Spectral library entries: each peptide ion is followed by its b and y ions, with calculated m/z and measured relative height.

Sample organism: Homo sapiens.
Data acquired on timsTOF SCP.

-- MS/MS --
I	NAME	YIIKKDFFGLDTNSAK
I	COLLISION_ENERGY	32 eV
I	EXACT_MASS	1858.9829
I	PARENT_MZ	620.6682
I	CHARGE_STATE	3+
Ion m/z | RelativeIntensity | assignment
218.150 | 50 | y2
277.155 | 70 | b2
305.182 | 29 | y3
381.231 | 100 | b6++
390.239 | 46 | b3
403.206 | 50 | y8++
419.225 | 51 | y4
518.334 | 66 | b4
520.273 | 40 | y5
613.353 | 68 | b10++
635.299 | 71 | y6
646.429 | 41 | b5
670.866 | 79 | b11++
671.836 | 65 | y12++
721.390 | 54 | b12++
735.883 | 71 | y13++
748.384 | 11 | y7
792.425 | 86 | y14++
805.405 | 38 | y8
821.927 | 46 | b14++
848.967 | 79 | y15++
857.446 | 32 | b15++
908.524 | 28 | b7
1099.542 | 29 | y10
1342.664 | 17 | y12

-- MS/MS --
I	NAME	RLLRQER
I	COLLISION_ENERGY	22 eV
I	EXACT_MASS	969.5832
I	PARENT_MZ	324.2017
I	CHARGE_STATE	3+
Ion m/z | RelativeIntensity | assignment
270.192 | 62 | b2
304.162 | 20 | y2
334.222 | 56 | b5++
351.206 | 51 | y5++
383.277 | 60 | b3
398.743 | 72 | b6++
407.748 | 100 | y6++
432.220 | 49 | y3
539.378 | 39 | b4

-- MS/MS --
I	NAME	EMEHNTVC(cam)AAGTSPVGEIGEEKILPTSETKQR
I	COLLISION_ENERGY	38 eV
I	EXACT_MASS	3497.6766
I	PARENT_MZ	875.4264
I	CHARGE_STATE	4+
Ion m/z | RelativeIntensity | assignment
261.090 | 54 | b2
431.272 | 29 | y3
473.751 | 51 | y8++
501.194 | 100 | b8++
532.320 | 61 | y4
536.713 | 71 | b9++
641.235 | 24 | b5
661.363 | 79 | y5
742.282 | 41 | b6
808.436 | 64 | y14++
841.351 | 64 | b7
885.875 | 93 | b17++
929.499 | 65 | y16++
942.417 | 58 | b18++
946.495 | 59 | y8
958.010 | 64 | y17++
1056.071 | 65 | y19++
1072.419 | 12 | b9

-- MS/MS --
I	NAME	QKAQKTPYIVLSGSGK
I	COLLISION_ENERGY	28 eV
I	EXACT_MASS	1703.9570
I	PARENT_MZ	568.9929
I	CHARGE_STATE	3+
Ion m/z | RelativeIntensity | assignment
328.198 | 18 | b3
348.188 | 31 | y4
380.732 | 79 | y8++
391.730 | 16 | b7++
435.220 | 54 | y5
456.257 | 32 | b4
510.790 | 100 | y10++
529.803 | 24 | b9++
548.304 | 73 | y6
561.314 | 61 | y11++
579.338 | 27 | b10++
584.352 | 41 | b5
625.361 | 44 | y12++
647.372 | 41 | y7
679.396 | 33 | b12++
685.399 | 22 | b6
724.909 | 6 | y14++
760.456 | 26 | y8
779.933 | 55 | b15++
923.520 | 29 | y9
945.515 | 20 | b8
1020.572 | 29 | y10

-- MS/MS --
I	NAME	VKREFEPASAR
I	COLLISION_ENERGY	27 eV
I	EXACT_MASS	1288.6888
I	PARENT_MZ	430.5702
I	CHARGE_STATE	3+
Ion m/z | RelativeIntensity | assignment
333.188 | 100 | y3
404.225 | 59 | y4
501.278 | 63 | y5
513.314 | 71 | b4
522.777 | 74 | b9++
630.321 | 51 | y6
789.425 | 96 | b6

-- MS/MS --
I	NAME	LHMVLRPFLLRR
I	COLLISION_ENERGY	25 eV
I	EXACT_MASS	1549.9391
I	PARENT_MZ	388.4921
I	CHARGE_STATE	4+
Ion m/z | RelativeIntensity | assignment
401.258 | 100 | y6++
535.851 | 58 | y8++
594.343 | 36 | b5
650.905 | 34 | y10++
704.457 | 19 | y5
750.444 | 54 | b6
801.509 | 18 | y6